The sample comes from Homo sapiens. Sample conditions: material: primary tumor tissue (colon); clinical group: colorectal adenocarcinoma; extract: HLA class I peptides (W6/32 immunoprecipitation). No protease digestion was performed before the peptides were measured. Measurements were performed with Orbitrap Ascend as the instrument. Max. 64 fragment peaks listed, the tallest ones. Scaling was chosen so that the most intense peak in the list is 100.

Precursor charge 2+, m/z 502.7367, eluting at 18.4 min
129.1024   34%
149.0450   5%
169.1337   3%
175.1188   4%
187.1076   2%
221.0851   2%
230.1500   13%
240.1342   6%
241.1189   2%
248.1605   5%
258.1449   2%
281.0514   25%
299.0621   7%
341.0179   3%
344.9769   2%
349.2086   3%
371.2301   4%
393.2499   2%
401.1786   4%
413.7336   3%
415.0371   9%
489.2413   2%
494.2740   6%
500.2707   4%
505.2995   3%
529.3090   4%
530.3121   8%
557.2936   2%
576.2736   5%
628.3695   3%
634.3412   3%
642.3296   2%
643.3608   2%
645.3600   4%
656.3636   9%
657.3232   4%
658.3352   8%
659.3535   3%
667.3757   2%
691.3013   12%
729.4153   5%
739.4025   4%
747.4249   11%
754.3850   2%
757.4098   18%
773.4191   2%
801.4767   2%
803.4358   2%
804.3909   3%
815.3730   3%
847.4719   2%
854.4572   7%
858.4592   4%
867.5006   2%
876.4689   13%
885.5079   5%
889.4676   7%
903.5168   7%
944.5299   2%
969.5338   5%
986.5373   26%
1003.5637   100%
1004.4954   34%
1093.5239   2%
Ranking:
1) EAIDSAENR, probability 90%
Mods: none
Molecular formula: C39H65N13O18
Calculated mass: 1003.4571 Da
Error: +1.8 ppm
Backbone bonds with an ion: 5 of 8
Source protein: Multifunctional protein CAD (CAD, P27708)
Taxon: Homo sapiens
Precursor neutral mass: 1003.459 Da
Order taken from the database: E1-A2, A6-N8
Fragment matches:
| m/z | ion |
|---|---|
| 175.1188 | y_1 |
| 401.1786 | y_3-NH3 |
| 489.2413 | y_4 |
| 576.2736 | y_5 |
| 691.3013 | y_6 |
| 804.3909 | y_7 |
Probable co-eluting peptide: KEIEGVTKT [z=2] - y_2 248.1605, b_2 258.1449, y_3 349.2086, b_3 371.2301, b_4 500.2707, y_5 505.2995, b_5 557.2936, y_6 634.3412, b_6 656.3636, y_7 747.4249, b_7 757.4098, y_8 876.4689, b_8 885.5079